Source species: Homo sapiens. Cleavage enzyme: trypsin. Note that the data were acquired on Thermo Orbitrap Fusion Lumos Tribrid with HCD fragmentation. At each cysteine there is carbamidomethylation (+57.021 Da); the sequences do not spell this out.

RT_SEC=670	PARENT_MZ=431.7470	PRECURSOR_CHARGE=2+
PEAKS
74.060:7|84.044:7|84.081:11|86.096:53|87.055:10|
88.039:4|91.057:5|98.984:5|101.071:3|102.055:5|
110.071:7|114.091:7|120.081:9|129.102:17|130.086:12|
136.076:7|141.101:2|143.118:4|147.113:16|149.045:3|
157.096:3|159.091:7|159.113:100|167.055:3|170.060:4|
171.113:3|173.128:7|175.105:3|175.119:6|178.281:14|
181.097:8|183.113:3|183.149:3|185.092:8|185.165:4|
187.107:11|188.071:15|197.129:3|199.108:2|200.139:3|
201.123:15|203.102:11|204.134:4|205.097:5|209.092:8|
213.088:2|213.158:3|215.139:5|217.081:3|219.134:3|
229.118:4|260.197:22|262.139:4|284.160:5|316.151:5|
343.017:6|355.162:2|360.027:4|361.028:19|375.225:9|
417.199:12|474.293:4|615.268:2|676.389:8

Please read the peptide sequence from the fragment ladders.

With a charge of 2+, the precursor at m/z 431.7470 amounts to 861.479 Da as a neutral molecule.

y ladder (C-terminus first), start = water + proton (19.018):
y1 147.113: +128.095 = K
y2 260.197: +113.084 = L/I
y3 375.225: +115.028 = D
y4 474.293: +99.068 = V
y6 676.389: +202.096 = possibly A + M, or T + T
The gap from the last y ion to the whole peptide (MH+) is 186.10, which corresponds to possibly W, or S + V

Result: (186.10 Da)(202.096 Da)VDLK, incomplete where a mass is shown. L stands for leucine or isoleucine, which have the same mass.

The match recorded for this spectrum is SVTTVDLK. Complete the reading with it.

SV weighs 186.100, for the gap of 186.10.
TT weighs 202.095, for the gap of 202.096.
Peptide mass: 861.481 Da (calculated).

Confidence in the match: 98%
Ion assignments:
mz,ion
147.113,y1
260.197,y2
375.225,y3
474.293,y4
676.389,y6
187.107,b2
129.102,y1-H2O
130.086,y1-NH3
159.113,a2
173.128,internal VT-CO
183.113,internal VT-H2O
185.092,internal TT-H2O
201.123,internal VT
203.102,internal TT
229.118,internal DL
316.151,internal TVD
417.199,internal TTVD
74.060,T immonium
84.081,K-NH3 immonium
86.096,L/I immonium
88.039,D immonium